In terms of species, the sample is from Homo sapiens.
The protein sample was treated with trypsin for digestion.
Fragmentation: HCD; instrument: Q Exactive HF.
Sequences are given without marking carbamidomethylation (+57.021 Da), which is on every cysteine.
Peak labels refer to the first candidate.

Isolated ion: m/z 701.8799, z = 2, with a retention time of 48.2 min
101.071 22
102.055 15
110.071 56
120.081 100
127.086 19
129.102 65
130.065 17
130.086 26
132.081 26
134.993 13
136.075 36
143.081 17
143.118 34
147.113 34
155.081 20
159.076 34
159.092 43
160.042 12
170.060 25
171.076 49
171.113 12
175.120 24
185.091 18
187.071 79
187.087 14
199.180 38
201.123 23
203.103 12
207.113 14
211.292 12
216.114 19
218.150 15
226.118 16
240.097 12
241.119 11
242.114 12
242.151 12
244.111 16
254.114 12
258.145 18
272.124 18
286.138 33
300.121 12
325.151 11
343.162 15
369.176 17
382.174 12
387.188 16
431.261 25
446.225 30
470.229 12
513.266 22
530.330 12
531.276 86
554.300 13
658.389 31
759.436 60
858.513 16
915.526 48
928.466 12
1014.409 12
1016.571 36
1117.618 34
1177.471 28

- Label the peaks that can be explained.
  147.113 = y1+ +K; 218.150 = y2+ +A; 431.261 = y4+ +NV; 530.330 = y5+ +V; 658.389 = y7+ +GA; 759.436 = y8+ +T; 858.513 = y9+ +V; 915.526 = y10+ +G; 1016.571 = y11+ +T; 1117.618 = y12+ +T; 187.071 = b2+ +DA; 286.138 = b3+ +V; 387.188 = b4+ +T; 129.102 = y1-H2O+; 130.086 = y1-NH3+; 201.123 = y2-NH3+; 369.176 = b4-H2O+; 470.229 = b5-H2O+; 159.076 = a2+; 258.145 = a3+

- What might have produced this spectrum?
  - DAVTTGVTGAVNVAK - near certain

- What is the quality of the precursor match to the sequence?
  With a calculated m/z of 701.8805, the error comes to -0.8 ppm.

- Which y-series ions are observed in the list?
  y1, y2, y4, y5, y7, y8, y9, y10, y11 and y12.

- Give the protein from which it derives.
  Perilipin-4 (PLIN4, Q96Q06), residues 962 to 976.

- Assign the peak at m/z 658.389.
  The m/z 658.389 peak is y7+, meaning the last 7 residues (GAVNVAK), charge 1+.